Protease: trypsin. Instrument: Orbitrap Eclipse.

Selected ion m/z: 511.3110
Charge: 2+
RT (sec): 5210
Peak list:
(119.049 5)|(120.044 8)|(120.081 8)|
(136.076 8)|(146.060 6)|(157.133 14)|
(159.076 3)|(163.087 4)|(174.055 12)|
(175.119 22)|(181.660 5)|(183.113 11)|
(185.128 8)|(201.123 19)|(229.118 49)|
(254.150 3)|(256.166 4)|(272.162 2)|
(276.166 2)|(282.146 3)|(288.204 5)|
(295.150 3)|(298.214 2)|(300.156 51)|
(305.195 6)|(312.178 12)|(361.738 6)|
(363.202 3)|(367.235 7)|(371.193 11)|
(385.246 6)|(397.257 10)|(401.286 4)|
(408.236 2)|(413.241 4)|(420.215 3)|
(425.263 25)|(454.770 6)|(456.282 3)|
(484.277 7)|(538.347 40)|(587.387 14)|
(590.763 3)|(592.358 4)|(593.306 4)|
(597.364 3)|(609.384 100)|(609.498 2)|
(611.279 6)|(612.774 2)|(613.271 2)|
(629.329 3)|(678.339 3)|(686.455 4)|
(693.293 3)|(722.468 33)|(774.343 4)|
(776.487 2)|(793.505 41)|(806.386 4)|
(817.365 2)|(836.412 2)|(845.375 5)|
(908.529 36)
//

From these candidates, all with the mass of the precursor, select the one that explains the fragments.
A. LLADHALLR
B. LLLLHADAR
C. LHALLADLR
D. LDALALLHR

D - LDALALLHR. Series b and y, matched ions: 9 for A, 3 for B, 4 for C and 17 for D.

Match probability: 0.99
Fragment ions: internal AL-CO = 157.133 | y1+ = 175.119 | internal AL = 185.128 | a2+ = 201.123 | b2+ = 229.118 | internal ALA = 256.166 | a3+ = 272.162 | b3-H2O+ = 282.146 | y2-NH3+ = 295.150 | internal LAL = 298.214 | b3+ = 300.156 | y5++ = 305.195 | y2+ = 312.178 | y6++ = 361.738 | internal DALA = 371.193 | a4+ = 385.246 | y7++ = 397.257 | y3-NH3+ = 408.236 | b4+ = 413.241 | y3+ = 425.263 | y8++ = 454.770 | a5+ = 456.282 | b5+ = 484.277 | y4+ = 538.347 | y5-NH3+ = 592.358 | b6+ = 597.364 | y5+ = 609.384 | y6+ = 722.468 | y7+ = 793.505 | y8+ = 908.529